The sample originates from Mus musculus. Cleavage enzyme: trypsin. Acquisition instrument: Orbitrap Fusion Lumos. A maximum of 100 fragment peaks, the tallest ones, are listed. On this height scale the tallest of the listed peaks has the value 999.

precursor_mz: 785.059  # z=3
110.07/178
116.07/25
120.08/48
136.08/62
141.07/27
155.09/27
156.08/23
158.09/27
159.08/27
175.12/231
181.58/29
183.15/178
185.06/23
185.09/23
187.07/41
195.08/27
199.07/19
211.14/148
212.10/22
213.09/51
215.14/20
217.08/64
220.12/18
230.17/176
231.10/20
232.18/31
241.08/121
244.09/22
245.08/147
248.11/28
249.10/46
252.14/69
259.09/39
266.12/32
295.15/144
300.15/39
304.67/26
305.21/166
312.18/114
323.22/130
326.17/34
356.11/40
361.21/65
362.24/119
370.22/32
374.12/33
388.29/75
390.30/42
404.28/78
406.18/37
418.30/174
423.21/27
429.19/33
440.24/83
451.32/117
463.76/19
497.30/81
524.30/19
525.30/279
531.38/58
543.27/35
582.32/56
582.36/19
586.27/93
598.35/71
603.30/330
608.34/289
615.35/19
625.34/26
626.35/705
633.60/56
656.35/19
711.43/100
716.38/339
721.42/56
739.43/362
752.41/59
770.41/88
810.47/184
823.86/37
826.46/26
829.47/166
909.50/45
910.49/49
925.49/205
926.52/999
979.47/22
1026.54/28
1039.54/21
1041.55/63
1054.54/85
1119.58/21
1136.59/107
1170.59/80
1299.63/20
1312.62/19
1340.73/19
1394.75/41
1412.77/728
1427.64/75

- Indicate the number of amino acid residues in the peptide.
  The peptide has 17 residues.

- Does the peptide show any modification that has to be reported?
  Yes (a TMTpro tag on the N-terminus).

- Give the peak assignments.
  [(175.12, "y1"), (312.18, "y2"), (440.24, "y3"), (603.30, "y4"), (716.38, "y5"), (829.47, "y6"), (926.52, "y7"), (463.76, "y7 2+"), (1041.55, "y8"), (1170.59, "y9"), (1299.63, "y10"), (362.24, "b1"), (525.30, "b2"), (626.35, "b3"), (739.43, "b4"), (810.47, "b5"), (925.49, "b6"), (1054.54, "b7"), (1312.62, "b9"), (1427.64, "b10"), (158.09, "y1-NH3"), (295.15, "y2-NH3"), (423.21, "y3-NH3"), (586.27, "y4-NH3"), (909.50, "y7-NH3"), (608.34, "b3-H2O"), (721.42, "b4-H2O"), (497.30, "a2"), (598.35, "a3"), (711.43, "a4"), (1026.54, "a7"), (159.08, "int(AD-CO)"), (183.15, "int(PL-CO)"), (185.09, "int(DP-CO)"), (187.07, "int(AD)"), (211.14, "int(PL)"), (213.09, "int(DP)"), (215.14, "int(TL)"), (217.08, "int(DE-CO)"), (231.10, "int(EE-CO)"), (241.08, "int(EE-H2O)"), (245.08, "int(DE)"), (259.09, "int(EE)"), (266.12, "int(QH)"), (300.15, "int(LAD)"), (326.17, "int(DPL)"), (356.11, "int(DEE-H2O)"), (374.12, "int(DEE)"), (429.19, "int(YQH)"), (615.35, "int(PLIYQ)"), (752.41, "int(PLIYQH)"), (110.07, "Imm-H"), (136.08, "Imm-Y"), (305.21, "tag ion"), (910.49, "y7-NH3 13C")]

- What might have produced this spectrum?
  (tmtpro)-GYTLADEEEDPLIYQHR
Est. probability: 99%

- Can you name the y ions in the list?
  y1, y2, y3, y4, y5, y6, y7, y8, y9 and y10.

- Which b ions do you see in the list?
  b1, b2, b3, b4, b5, b6, b7, b9 and b10.

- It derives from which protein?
  Serine/threonine-protein kinase mTOR (Mtor, Q9JLN9), residues 1219 to 1235.